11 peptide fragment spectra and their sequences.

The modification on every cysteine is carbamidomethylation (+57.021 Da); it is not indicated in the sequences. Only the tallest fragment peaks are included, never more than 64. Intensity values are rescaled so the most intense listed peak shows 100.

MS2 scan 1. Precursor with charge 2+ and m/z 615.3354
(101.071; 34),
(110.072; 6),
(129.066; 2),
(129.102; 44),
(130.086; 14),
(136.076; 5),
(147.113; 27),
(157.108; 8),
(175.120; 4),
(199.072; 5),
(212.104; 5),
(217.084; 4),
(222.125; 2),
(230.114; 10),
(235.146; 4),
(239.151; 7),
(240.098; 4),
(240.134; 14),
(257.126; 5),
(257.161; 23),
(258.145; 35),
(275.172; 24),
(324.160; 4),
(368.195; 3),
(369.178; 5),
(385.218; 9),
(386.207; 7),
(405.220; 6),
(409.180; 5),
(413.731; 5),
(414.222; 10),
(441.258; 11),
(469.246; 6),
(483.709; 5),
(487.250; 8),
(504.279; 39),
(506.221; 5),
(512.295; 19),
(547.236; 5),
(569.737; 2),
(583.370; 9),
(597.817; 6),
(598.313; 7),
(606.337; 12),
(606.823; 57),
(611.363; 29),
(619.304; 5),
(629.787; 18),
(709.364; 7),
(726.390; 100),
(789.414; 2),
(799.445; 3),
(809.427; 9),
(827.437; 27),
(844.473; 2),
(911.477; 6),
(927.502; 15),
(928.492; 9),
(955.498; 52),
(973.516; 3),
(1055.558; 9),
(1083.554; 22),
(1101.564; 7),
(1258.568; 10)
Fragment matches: 147.113 -> y1, 275.172 -> y2, 504.279 -> y4, 619.304 -> y5, 789.414 -> y7, 441.258 -> b4, 512.295 -> b5, 611.363 -> b6, 726.390 -> b7, 827.437 -> b8, 414.222 -> b8²⁺, 955.498 -> b9, 1083.554 -> b10, 129.102 -> y1-H2O, 130.086 -> y1-NH3, 257.161 -> y2-H2O, 258.145 -> y2-NH3, 385.218 -> y3-H2O, 386.207 -> y3-NH3, 487.250 -> y4-NH3, 1055.558 -> y10-H2O, 709.364 -> b7-NH3, 809.427 -> b8-H2O, 405.220 -> b8-H2O²⁺, 469.246 -> b9-H2O²⁺, 583.370 -> a6, 799.445 -> a8, 927.502 -> a9, 606.823 -> parent-NH3²⁺, 199.072 -> int DT-H2O, 212.104 -> int TQ-H2O, 217.084 -> int DT, 230.114 -> int TQ, 257.126 -> int QQ, 101.071 -> Q immonium
Rank 1: RQGVAVDTQQK
Confidence in the match: very strong
Backbone bonds with an ion: 7 of 10

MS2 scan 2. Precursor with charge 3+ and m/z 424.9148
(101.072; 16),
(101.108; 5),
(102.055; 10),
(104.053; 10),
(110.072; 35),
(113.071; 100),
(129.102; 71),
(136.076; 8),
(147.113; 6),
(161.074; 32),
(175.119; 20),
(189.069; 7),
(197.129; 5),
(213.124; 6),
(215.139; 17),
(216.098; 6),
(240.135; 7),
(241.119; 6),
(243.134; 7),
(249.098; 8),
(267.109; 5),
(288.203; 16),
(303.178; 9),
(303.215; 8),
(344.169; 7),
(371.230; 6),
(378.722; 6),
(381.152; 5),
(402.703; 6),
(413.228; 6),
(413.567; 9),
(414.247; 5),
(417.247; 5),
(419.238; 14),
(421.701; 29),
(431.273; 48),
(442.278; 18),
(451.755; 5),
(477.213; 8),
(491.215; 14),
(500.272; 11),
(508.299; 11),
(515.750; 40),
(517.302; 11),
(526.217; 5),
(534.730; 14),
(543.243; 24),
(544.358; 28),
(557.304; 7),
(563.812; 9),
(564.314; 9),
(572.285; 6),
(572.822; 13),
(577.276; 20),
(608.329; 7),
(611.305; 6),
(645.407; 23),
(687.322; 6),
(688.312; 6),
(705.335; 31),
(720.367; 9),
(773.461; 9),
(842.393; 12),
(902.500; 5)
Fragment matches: 147.113 -> y1, 303.215 -> y2, 431.273 -> y3, 544.358 -> y4, 645.407 -> y5, 773.461 -> y6, 902.500 -> y7, 451.755 -> y7²⁺, 508.299 -> y8²⁺, 572.822 -> y9²⁺, 371.230 -> b3, 500.272 -> b4, 563.812 -> b9²⁺, 129.102 -> y1-H2O, 414.247 -> y3-NH3, 378.722 -> y6-NH3²⁺, 240.135 -> b2-H2O, 241.119 -> b2-NH3, 611.305 -> b5-NH3, 101.108 -> a1, 419.238 -> parent-NH3³⁺, 101.072 -> Q immonium, 102.055 -> E immonium, 564.314 -> b9²⁺ M+1
Rank 1: KELEQTIQRK
Confidence in the match: very strong
Backbone bonds with an ion: 9 of 9

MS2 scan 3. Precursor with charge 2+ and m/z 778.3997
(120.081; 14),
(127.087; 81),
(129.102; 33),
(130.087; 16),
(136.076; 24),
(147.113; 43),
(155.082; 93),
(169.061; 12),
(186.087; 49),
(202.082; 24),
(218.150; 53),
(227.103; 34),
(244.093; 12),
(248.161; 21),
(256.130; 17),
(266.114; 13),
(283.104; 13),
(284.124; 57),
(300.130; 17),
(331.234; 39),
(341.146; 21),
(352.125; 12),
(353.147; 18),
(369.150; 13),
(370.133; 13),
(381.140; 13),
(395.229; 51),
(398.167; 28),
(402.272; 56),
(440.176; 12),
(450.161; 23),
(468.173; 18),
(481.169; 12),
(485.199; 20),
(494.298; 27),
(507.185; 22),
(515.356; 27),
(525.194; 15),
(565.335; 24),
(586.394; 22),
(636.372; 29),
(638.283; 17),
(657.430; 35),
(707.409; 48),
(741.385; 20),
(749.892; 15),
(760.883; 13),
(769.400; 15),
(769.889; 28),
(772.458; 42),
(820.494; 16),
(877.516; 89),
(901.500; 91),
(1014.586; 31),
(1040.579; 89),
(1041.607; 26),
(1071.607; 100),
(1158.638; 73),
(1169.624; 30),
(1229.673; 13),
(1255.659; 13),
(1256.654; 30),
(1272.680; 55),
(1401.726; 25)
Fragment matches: 147.113 -> y1, 218.150 -> y2, 331.234 -> y3, 402.272 -> y4, 515.356 -> y5, 586.394 -> y6, 657.430 -> y7, 772.458 -> y8, 901.500 -> y9, 1014.586 -> y10, 1071.607 -> y11, 1158.638 -> y12, 1272.680 -> y13, 1401.726 -> y14, 749.892 -> y15²⁺, 155.082 -> b2, 284.124 -> b3, 398.167 -> b4, 485.199 -> b5, 129.102 -> y1-H2O, 130.087 -> y1-NH3, 1255.659 -> y13-NH3, 741.385 -> y15-NH3²⁺, 266.114 -> b3-H2O, 381.140 -> b4-NH3, 468.173 -> b5-NH3, 525.194 -> b6-NH3, 638.283 -> b7-NH3, 127.087 -> a2, 256.130 -> a3, 769.400 -> parent-H2O²⁺, 769.889 -> parent-NH3²⁺, 202.082 -> int NS, 227.103 -> int PE, 244.093 -> int EN, 341.146 -> int PEN
Rank 1: GPENSGLEDAALALAK
Confidence in the match: very strong
Backbone bonds with an ion: 15 of 15

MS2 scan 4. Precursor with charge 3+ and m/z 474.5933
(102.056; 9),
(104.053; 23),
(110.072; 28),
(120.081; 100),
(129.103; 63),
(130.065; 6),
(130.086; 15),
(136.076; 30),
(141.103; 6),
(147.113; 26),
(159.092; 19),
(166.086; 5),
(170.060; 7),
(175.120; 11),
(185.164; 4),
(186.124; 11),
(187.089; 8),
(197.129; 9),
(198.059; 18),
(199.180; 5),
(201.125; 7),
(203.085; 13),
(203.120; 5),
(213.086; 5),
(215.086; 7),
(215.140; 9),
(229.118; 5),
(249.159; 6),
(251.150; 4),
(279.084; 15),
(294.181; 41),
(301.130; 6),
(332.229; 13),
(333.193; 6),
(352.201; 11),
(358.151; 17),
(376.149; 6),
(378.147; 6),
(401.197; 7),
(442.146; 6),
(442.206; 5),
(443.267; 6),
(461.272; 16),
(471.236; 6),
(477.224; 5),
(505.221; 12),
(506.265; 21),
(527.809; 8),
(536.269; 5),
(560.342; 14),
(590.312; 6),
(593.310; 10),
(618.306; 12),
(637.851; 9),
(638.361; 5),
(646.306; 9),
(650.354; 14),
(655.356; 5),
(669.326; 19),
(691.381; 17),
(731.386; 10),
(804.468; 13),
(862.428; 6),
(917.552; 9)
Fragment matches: 147.113 -> y1, 332.229 -> y3, 461.272 -> y4, 560.342 -> y5, 691.381 -> y6, 804.468 -> y7, 917.552 -> y8, 527.809 -> y9²⁺, 637.851 -> y11²⁺, 505.221 -> b4, 618.306 -> b5, 731.386 -> b6, 862.428 -> b7, 129.103 -> y1-H2O, 130.086 -> y1-NH3, 443.267 -> y4-H2O, 187.089 -> b2-H2O, 477.224 -> a4, 590.312 -> a5, 186.124 -> int GK, 201.125 -> int VE-CO, 229.118 -> int VE, 251.150 -> int HI, 301.130 -> int YH, 358.151 -> int GYH, 471.236 -> int GYHI, 102.056 -> E immonium, 104.053 -> M immonium, 110.072 -> H immonium, 120.081 -> F immonium, 136.076 -> Y immonium
Rank 1: FGYHIIMVEGKK
Confidence in the match: very strong
Backbone bonds with an ion: 9 of 11

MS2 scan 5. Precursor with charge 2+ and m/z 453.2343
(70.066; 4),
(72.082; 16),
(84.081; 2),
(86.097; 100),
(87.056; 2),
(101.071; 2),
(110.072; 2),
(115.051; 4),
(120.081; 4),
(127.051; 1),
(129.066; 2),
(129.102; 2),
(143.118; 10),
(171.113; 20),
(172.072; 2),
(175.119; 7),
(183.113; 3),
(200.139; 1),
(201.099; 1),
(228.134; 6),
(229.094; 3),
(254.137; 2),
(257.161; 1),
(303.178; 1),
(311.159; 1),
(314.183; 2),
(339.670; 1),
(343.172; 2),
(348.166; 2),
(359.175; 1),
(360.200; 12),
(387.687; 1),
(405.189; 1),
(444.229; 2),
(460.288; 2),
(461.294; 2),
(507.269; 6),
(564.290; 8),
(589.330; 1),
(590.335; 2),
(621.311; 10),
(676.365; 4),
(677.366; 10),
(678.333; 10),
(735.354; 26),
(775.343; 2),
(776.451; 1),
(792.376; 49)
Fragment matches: 175.119 -> y1, 303.178 -> y2, 360.200 -> y3, 507.269 -> y4, 564.290 -> y5, 621.311 -> y6, 311.159 -> y6²⁺, 678.333 -> y7, 339.670 -> y7²⁺, 735.354 -> y8, 792.376 -> y9, 171.113 -> b2, 228.134 -> b3, 343.172 -> y3-NH3, 775.343 -> y9-NH3, 143.118 -> a2, 200.139 -> a3, 444.229 -> parent-H2O²⁺, 87.056 -> int GG-CO, 115.051 -> int GG, 172.072 -> int GGG, 229.094 -> int GGGG, 86.097 -> L/I immonium, 101.071 -> Q immonium, 120.081 -> F immonium
Rank 1: LGGGGGFGQR
Confidence in the match: very strong
Backbone bonds with an ion: 9 of 9

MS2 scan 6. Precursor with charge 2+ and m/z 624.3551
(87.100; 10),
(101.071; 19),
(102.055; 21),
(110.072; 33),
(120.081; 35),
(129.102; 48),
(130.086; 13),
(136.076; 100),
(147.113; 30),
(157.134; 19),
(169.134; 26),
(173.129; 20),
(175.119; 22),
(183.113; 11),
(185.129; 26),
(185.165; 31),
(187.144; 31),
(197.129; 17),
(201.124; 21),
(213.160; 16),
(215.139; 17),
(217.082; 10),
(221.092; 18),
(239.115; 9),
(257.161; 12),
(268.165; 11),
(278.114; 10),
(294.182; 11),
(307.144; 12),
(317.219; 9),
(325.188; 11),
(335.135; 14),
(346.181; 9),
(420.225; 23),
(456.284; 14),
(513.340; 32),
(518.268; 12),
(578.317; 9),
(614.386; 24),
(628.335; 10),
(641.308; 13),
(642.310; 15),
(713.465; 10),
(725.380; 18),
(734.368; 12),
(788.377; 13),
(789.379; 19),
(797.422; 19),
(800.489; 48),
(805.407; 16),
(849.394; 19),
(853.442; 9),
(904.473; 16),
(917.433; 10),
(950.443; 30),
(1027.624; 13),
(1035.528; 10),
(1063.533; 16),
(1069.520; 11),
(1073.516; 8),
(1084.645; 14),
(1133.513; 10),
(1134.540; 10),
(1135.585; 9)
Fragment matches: 147.113 -> y1, 317.219 -> y3, 513.340 -> y5, 614.386 -> y6, 800.489 -> y8, 1027.624 -> y11, 1084.645 -> y12, 221.092 -> b2, 278.114 -> b3, 335.135 -> b4, 129.102 -> y1-H2O, 130.086 -> y1-NH3, 268.165 -> int PVA, 136.076 -> Y immonium
Rank 1: YGGGLSVTPVAVK
Confidence in the match: very strong
Backbone bonds with an ion: 9 of 12

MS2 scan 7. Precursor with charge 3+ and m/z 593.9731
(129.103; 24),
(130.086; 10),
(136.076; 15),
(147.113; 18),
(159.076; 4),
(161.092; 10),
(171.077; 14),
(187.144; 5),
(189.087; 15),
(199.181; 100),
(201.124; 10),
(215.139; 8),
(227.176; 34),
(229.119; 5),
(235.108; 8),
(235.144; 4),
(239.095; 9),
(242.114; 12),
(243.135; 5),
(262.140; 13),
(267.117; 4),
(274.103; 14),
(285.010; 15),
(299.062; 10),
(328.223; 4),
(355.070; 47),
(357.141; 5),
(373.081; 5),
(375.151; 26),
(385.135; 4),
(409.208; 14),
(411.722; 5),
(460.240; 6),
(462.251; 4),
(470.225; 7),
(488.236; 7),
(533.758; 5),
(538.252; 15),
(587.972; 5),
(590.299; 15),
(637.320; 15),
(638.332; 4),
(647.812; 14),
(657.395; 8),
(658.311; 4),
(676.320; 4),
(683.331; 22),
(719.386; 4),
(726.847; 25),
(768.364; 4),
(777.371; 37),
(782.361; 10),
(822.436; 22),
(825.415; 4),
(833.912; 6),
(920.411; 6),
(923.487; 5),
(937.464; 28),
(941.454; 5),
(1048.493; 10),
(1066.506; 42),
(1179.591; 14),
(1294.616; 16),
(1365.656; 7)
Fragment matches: 147.113 -> y1, 262.140 -> y2, 409.208 -> y3, 538.252 -> y4, 637.320 -> y5, 822.436 -> y7, 411.722 -> y7²⁺, 937.464 -> y8, 1066.506 -> y9, 533.758 -> y9²⁺, 1179.591 -> y10, 590.299 -> y10²⁺, 1294.616 -> y11, 647.812 -> y11²⁺, 1365.656 -> y12, 683.331 -> y12²⁺, 726.847 -> y13²⁺, 777.371 -> y14²⁺, 833.912 -> y15²⁺, 227.176 -> b2, 328.223 -> b3, 129.103 -> y1-H2O, 130.086 -> y1-NH3, 1048.493 -> y9-H2O, 768.364 -> y14-H2O²⁺, 199.181 -> a2, 587.972 -> parent-H2O³⁺, 159.076 -> int SA, 161.092 -> int TS-CO, 171.077 -> int TS-H2O, 187.144 -> int LT-CO, 189.087 -> int TS, 201.124 -> int DI-CO, 215.139 -> int LT, 229.119 -> int DI, 243.135 -> int IE, 274.103 -> int SAD, 375.151 -> int TSAD
Rank 1: LLTSADIEDGKVEFDK
Confidence in the match: very strong
Backbone bonds with an ion: 14 of 15

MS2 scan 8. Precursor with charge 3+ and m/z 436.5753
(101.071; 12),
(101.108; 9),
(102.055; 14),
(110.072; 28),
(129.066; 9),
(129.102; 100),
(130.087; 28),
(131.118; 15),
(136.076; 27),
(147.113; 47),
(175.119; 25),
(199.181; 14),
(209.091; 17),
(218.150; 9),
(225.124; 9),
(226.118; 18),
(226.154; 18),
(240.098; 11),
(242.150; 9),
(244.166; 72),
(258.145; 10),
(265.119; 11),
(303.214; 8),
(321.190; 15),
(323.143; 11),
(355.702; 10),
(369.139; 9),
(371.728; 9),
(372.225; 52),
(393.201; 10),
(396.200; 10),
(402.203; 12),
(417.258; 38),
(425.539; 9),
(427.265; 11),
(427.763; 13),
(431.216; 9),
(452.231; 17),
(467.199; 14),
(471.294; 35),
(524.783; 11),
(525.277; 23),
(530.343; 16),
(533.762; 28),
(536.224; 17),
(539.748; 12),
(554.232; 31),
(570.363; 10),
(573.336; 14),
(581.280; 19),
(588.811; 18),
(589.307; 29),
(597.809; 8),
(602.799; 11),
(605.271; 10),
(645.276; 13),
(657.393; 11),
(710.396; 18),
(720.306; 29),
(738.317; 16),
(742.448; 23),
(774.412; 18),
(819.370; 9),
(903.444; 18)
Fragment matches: 147.113 -> y1, 573.336 -> y5, 710.396 -> y6, 355.702 -> y6²⁺, 242.150 -> b2, 129.102 -> y1-H2O, 130.087 -> y1-NH3, 258.145 -> y2-NH3, 524.783 -> y9-H2O²⁺, 525.277 -> y9-NH3²⁺, 588.811 -> y10-H2O²⁺, 589.307 -> y10-NH3²⁺, 225.124 -> b2-NH3, 101.071 -> Q immonium, 101.108 -> K immonium, 102.055 -> E immonium, 110.072 -> H immonium
Rank 1: IQQEVHANLQK
Confidence in the match: very strong
Backbone bonds with an ion: 4 of 10

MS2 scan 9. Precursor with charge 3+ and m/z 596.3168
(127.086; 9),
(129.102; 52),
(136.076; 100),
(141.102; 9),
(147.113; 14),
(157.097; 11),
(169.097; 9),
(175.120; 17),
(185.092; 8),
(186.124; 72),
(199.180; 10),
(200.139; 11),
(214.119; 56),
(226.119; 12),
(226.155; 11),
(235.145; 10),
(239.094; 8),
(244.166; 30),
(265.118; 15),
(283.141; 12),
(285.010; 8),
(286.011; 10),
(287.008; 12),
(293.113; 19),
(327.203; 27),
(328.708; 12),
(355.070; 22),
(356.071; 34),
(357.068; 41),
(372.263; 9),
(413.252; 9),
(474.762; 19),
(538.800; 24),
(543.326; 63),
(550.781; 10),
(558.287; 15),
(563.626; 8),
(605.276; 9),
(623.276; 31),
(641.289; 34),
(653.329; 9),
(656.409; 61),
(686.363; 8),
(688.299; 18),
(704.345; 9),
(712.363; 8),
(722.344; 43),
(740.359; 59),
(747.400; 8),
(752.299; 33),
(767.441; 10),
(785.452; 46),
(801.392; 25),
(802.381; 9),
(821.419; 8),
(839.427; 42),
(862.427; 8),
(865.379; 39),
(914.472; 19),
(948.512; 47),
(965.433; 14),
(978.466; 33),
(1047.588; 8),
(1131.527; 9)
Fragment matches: 147.113 -> y1, 244.166 -> y2, 372.263 -> y3, 543.326 -> y5, 656.409 -> y6, 328.708 -> y6²⁺, 785.452 -> y7, 948.512 -> y8, 474.762 -> y8²⁺, 1047.588 -> y9, 641.289 -> b6, 740.359 -> b7, 839.427 -> b8, 1131.527 -> b10, 129.102 -> y1-H2O, 226.155 -> y2-H2O, 235.145 -> y4-NH3²⁺, 767.441 -> y7-H2O, 169.097 -> b2-H2O, 623.276 -> b6-H2O, 722.344 -> b7-H2O, 821.419 -> b8-H2O, 712.363 -> a7, 265.118 -> int YE-CO, 293.113 -> int YE, 413.252 -> int LGNK, 136.076 -> Y immonium
Rank 1: VSHDTTVVYELGNKPK
Confidence in the match: very strong
Backbone bonds with an ion: 9 of 15

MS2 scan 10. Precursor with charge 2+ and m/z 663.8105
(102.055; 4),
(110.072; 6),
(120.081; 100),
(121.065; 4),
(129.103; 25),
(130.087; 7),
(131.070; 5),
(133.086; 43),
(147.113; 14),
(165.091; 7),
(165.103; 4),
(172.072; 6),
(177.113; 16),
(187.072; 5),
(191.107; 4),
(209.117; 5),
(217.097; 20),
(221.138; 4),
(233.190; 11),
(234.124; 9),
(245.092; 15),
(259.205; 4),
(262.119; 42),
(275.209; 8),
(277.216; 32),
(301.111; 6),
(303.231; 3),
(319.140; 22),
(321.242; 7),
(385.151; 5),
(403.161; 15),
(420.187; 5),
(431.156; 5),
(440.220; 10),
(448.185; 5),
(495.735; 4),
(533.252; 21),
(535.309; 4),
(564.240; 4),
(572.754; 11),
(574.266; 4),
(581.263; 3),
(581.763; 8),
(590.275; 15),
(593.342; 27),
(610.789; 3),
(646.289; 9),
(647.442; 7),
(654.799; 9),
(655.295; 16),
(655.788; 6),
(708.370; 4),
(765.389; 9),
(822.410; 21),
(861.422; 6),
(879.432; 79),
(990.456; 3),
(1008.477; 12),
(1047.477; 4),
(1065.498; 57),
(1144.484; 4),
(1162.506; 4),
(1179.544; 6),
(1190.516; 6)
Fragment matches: 147.113 -> y1, 275.209 -> y2, 593.342 -> y6, 708.370 -> y7, 765.389 -> y8, 822.410 -> y9, 879.432 -> y10, 440.220 -> y10²⁺, 1008.477 -> y11, 1065.498 -> y12, 533.252 -> y12²⁺, 1179.544 -> y13, 590.275 -> y13²⁺, 262.119 -> b2, 319.140 -> b3, 448.185 -> b4, 129.103 -> y1-H2O, 130.087 -> y1-NH3, 861.422 -> y10-H2O, 990.456 -> y11-H2O, 495.735 -> y11-H2O²⁺, 1047.477 -> y12-H2O, 581.263 -> y13-H2O²⁺, 581.763 -> y13-NH3²⁺, 245.092 -> b2-NH3, 431.156 -> b4-NH3, 234.124 -> a2, 420.187 -> a4, 654.799 -> parent-H2O²⁺, 655.295 -> parent-NH3²⁺, 172.072 -> int NG, 187.072 -> int GE, 102.055 -> E immonium, 120.081 -> F immonium
Rank 1: FNGEGGGDGGGFKK
Confidence in the match: very strong
Backbone bonds with an ion: 10 of 13

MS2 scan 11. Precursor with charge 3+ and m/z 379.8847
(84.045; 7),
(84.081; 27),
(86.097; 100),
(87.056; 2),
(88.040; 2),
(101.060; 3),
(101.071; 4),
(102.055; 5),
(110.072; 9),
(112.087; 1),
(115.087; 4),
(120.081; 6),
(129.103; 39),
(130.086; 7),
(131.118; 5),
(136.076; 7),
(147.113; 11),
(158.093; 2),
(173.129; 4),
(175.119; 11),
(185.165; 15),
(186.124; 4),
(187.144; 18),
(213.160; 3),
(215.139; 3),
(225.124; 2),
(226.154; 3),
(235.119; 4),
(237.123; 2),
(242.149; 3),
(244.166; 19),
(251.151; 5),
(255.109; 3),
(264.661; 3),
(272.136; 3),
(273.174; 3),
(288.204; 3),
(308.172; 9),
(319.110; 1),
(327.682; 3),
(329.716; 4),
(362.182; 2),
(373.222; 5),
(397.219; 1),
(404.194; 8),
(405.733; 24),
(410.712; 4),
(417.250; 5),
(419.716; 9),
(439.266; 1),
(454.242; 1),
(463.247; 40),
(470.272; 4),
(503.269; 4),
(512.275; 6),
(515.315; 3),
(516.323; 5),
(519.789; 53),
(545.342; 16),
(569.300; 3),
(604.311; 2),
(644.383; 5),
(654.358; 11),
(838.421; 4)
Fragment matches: 175.119 -> y1, 373.222 -> y3, 470.272 -> y4, 654.358 -> y6, 327.682 -> y6²⁺, 405.733 -> y7²⁺, 463.247 -> y8²⁺, 519.789 -> y9²⁺, 213.160 -> b2, 158.093 -> y1-NH3, 397.219 -> y7-NH3²⁺, 454.242 -> y8-H2O²⁺, 185.165 -> a2, 272.136 -> int DR, 86.097 -> L/I immonium, 88.040 -> D immonium, 112.087 -> R-NH3 immonium
Rank 1: VLDRPSPPTR
Confidence in the match: very strong
Backbone bonds with an ion: 7 of 9

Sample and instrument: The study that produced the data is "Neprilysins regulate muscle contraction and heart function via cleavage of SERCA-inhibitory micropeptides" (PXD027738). Organism: Drosophila melanogaster. Recorded for this sample: material: third instar larvae; genotype: mef2-Gal4 > UAS-Nep4A::roGFP (muscle overexpression of GFP-tagged Nep4); treatment: bait: Nep4A::roGFP; extract: anti-GFP pull-down, on-bead tryptic digest. Cleavage enzyme: trypsin. The peptides were measured on Q Exactive.